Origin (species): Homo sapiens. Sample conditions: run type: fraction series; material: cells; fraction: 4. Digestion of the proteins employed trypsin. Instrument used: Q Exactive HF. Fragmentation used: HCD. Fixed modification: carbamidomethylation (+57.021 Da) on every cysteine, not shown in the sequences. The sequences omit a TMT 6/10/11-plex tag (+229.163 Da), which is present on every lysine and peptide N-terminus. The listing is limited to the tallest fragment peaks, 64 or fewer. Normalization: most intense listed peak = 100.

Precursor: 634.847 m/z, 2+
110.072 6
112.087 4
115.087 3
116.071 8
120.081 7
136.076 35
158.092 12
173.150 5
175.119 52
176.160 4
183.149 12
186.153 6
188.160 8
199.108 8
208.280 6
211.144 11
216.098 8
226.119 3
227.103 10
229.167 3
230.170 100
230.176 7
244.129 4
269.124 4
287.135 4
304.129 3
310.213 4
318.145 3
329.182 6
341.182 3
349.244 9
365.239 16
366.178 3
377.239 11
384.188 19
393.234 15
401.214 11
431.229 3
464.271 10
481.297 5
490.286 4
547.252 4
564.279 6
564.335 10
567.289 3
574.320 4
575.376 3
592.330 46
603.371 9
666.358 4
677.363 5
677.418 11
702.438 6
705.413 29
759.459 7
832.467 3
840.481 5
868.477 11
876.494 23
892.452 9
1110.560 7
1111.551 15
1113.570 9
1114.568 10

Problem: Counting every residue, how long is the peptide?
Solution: A total of 8 residues.

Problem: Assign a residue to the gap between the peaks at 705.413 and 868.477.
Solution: The gap comes to 163.064. The residue that fits is tyrosine (Y), residue mass 163.063.

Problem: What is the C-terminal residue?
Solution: Arginine, R.

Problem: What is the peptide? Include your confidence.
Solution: FSQLYPER - confident

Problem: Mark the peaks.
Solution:
R-NH3 immonium	112.087
F immonium	120.081
Y immonium	136.076
y_1-NH3	158.092
y_1	175.119
internal PE-CO	199.108
internal SQ	216.098
internal PE	227.103
tag ion	230.170
y_2-NH3	287.135
internal SQL	329.182
a_1	349.244
b_1	377.239
y_3-NH3	384.188
y_3	401.214
b_2	464.271
y_4-NH3	547.252
y_4	564.279
a_3	564.335
b_3-H2O	574.320
b_3	592.330
y_5	677.363
a_4	677.418
b_4	705.413
a_5	840.481
b_5	868.477
y_7	892.452
Likely also present: YPIVGYTAR (2+, m/z 634.86): b_2 490.286, y_5 567.289, b_3 603.371, y_6 666.358, b_4 702.438, b_5 759.459, y_8 876.494